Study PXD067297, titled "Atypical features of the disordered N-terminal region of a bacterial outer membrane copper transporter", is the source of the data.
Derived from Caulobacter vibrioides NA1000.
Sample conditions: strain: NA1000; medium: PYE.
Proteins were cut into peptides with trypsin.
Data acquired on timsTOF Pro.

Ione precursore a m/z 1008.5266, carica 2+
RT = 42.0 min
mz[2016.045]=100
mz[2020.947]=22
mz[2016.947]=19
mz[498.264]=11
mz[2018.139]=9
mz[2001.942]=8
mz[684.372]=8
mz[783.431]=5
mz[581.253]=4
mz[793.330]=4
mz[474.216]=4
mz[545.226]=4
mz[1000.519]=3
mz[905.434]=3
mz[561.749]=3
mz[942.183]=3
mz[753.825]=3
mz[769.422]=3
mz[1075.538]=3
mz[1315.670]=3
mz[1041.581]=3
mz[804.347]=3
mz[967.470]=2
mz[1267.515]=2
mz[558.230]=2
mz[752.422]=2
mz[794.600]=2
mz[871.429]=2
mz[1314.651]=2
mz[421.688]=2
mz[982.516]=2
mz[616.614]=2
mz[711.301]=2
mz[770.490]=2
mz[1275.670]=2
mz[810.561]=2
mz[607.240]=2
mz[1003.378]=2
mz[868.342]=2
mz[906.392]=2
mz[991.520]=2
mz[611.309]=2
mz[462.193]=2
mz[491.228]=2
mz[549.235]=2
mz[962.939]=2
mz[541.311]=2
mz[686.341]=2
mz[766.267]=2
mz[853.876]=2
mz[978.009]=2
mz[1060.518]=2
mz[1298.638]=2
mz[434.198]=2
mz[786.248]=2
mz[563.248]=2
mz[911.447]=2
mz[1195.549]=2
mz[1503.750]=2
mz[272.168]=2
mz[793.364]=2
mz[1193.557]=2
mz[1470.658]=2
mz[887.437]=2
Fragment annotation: 272.17 [y2], 498.26 [y4], 684.37 [y6], 783.43 [y7], 581.25 [b6], 905.43 [b9], 1075.54 [b11], 462.19 [b5-H2O], 563.25 [b6-H2O], 1314.65 [b14-H2O]
Best match: AYGSTTPLNAVASVSVPEPR
Confidence: 85%
Modified residues: none
Calculated mass: 2015.0324 Da
Error: +3.1 ppm
Explained intensity: 13%
Backbone bonds with an ion: 7 of 19
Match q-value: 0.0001
From protein: Ribosome-recycling factor (frr, B8GWS0)
Measured neutral mass: 2015.039 Da
Specificity: one end was not made by the enzyme
Stretches of unproven order: A1-T6, P7-N9, A10-V11, A12-S13, S15-V16, P17-E18, P19-R20